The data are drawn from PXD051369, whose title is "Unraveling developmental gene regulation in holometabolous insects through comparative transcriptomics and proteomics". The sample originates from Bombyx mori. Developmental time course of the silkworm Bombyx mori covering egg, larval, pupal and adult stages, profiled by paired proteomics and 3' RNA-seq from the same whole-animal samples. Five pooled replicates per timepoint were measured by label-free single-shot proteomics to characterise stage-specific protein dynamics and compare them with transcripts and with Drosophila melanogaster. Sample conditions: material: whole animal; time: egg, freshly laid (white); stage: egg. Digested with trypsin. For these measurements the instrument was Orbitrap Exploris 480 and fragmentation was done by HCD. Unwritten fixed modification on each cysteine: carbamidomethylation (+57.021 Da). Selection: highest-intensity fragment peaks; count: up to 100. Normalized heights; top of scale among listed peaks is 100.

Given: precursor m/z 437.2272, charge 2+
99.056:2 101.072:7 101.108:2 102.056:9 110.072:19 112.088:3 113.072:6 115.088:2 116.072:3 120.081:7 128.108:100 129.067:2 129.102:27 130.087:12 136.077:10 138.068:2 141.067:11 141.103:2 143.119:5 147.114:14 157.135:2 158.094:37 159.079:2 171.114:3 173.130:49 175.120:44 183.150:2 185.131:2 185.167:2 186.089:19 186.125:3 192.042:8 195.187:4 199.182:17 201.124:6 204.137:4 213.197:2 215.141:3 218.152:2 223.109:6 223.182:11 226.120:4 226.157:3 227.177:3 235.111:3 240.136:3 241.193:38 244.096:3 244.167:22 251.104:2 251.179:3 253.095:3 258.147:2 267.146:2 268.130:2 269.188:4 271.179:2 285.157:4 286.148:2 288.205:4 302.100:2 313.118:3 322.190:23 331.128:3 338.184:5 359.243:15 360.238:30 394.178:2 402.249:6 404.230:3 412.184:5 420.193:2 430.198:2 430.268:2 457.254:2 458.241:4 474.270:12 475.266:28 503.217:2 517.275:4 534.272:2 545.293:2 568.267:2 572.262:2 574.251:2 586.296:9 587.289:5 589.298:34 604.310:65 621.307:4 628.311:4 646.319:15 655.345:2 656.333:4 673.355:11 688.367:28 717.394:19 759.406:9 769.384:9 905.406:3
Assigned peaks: 175.120 y1+ +R, 288.205 y2+ +I, 359.243 y3+ +A, 474.270 y4+ +D, 589.298 y5+ +D, 688.367 y6+ +V, 759.406 y7+ +A, 186.089 b2+ +NA, 285.157 b3+ +V, 271.179 y2-NH3+, 286.148 y5-H2O++, 267.146 b3-H2O+, 268.130 b3-NH3+, 158.094 a2+, 302.100 DDA internal, 112.088 immonium R-NH3
Peptide: NAVDDAIR, 0.99
Modified residues: none | Calculated mass: 872.4352 Da | Error: +5.3 ppm | Cleavages seen: 7 of 7 | Protein match: Signal peptidase complex subunit 2 (692906, Q2F5W0) | Protein positions: 20-27 | Residues whose order the peaks leave open: none